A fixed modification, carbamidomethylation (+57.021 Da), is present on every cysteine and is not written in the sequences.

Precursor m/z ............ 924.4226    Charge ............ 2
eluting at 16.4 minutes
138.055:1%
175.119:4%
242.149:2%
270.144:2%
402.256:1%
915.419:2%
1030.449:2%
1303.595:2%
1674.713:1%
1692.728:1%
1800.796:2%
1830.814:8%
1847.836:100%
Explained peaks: [(175.119, "y1"), (402.256, "y3"), (1303.595, "y10"), (1030.449, "y8-NH3"), (270.144, "b3-H2O"), (915.419, "precursor-H2O 2+"), (1847.836, "precursor")]
Assignment: SSLQEQQEEEEEARR, 60%
Measured neutral mass: 1846.831 Da

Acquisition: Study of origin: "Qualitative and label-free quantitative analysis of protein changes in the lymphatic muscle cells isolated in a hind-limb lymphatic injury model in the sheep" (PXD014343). Sample organism: Ovis aries. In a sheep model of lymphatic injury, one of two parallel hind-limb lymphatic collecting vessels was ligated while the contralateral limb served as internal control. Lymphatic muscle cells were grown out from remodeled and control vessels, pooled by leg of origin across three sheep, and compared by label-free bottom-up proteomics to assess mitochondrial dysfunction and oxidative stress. Recorded for this sample: material: primary lymphatic muscle cells (cultured); medium: DMEM high glucose with 10% fetal bovine serum; pooling: cells pooled from three sheep by leg of origin. Digestion: trypsin. Mass spectrometer: Q Exactive.